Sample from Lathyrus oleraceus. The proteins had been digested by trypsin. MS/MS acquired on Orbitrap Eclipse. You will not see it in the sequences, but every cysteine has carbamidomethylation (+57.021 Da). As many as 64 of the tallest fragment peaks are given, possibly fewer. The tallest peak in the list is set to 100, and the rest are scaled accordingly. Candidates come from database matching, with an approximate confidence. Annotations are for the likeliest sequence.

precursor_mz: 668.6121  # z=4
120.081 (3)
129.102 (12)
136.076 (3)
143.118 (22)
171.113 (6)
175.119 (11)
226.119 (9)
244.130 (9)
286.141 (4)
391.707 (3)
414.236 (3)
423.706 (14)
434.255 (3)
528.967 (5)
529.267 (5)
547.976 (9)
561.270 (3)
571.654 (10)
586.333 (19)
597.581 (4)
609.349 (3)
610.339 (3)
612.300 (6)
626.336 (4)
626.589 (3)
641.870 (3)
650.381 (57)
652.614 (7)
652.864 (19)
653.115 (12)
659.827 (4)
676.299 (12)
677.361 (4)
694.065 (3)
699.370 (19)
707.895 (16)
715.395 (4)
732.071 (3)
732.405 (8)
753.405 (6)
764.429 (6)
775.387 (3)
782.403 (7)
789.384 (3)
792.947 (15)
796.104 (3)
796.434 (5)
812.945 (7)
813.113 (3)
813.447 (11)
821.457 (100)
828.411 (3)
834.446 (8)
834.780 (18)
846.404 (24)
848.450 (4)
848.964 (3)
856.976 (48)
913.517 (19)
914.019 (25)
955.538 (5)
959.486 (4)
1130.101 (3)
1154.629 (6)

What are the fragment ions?
175.12 (y1); 677.36 (y5); 586.33 (y9++); 650.38 (y10++); 707.90 (y11++); 792.95 (y13++); 528.97 (y13+++); 821.46 (y14++); 547.98 (y14+++); 856.98 (y15++); 571.65 (y15+++); 913.52 (y16++); 609.35 (y16+++); 753.41 (y20+++); 796.10 (y21+++); 834.45 (y22+++); 171.11 (b2); 286.14 (b3); 414.24 (b4); 529.27 (b5); 699.37 (b7); 846.40 (b8); 423.71 (b8++); 959.49 (b9); 1154.63 (y9-NH3); 641.87 (y10-NH3++); 812.95 (y14-NH3++); 782.40 (b8-CH4SO); 143.12 (a2); 652.61 (precursor-CH4SO++++); 244.13 (int(DK)); 136.08 (imm Y); 652.86 (precursor-CH4SO++++ iso1); 653.12 (precursor-CH4SO++++ iso2); 796.43 (y21+++ iso1); 813.45 (y14-NH3++ iso1); 834.78 (y22+++ iso1); 914.02 (y16++ iso1)

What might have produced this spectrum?
  AVDKN(deam)GLM(ox)LAGGLDKPIQRPYIER (98%)

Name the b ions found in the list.
b2, b3, b4, b5, b7, b8 and b9.

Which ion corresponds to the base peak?
The peak at m/z 821.457 is y14++: the last 14 residues (GGLDKPIQRPYIER), charge 2+.

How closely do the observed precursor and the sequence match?
From the calculated m/z, 668.6114, an error of +1.1 ppm follows.